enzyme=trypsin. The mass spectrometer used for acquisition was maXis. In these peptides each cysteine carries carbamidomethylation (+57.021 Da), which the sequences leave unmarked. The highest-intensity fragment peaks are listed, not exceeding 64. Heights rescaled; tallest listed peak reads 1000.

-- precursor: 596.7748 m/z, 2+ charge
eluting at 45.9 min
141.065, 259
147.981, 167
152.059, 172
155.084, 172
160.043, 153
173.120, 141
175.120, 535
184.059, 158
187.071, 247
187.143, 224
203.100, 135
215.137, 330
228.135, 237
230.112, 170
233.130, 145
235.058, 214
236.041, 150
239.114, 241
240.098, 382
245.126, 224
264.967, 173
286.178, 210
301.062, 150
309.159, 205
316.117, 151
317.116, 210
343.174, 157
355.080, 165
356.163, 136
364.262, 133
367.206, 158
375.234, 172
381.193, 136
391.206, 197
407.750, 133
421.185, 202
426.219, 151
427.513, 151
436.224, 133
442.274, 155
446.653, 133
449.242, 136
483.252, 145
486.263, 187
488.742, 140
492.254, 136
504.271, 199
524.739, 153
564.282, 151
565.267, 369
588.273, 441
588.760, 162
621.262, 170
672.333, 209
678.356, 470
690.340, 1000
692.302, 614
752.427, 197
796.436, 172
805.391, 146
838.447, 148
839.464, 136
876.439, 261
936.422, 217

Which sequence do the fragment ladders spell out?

Precursor neutral mass is 1191.535 Da (m/z 596.7748, charge state 2+).

y ions, from the C-terminus, starting at water plus a proton (19.018):
y1 175.120: +156.102 = R
y3 421.185: +246.065 = a gap (could be D + M, in either order)
y5 621.262: +200.077 = a gap (could be A + E, in either order)
y6 692.302: +71.040 = A
y7 805.391: +113.089 = L/I
y8 936.422: +131.031 = M
Spacing between the final y ion and MH+: 256.12 = possibly Q + Q

Combined: [gap 256.12]MLA[gap 200.077][gap 246.065]R. These steps give only the mass of each gap. L = Leu or Ile.

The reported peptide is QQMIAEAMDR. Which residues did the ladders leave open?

256.12: QQ, 256.117 by calculation
200.077: EA, 200.080 by calculation
246.065: MD, 246.067 by calculation
Its calculated mass is 1191.538 Da, and the precursor gives 1191.535.

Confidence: near certain
Ion assignments:
175.12  y(1)
239.11  b(2)-H2O
240.10  b(2)-NH3
421.19  y(3)
588.27  p-NH3++
621.26  y(5)
692.30  y(6)
805.39  y(7)
936.42  y(8)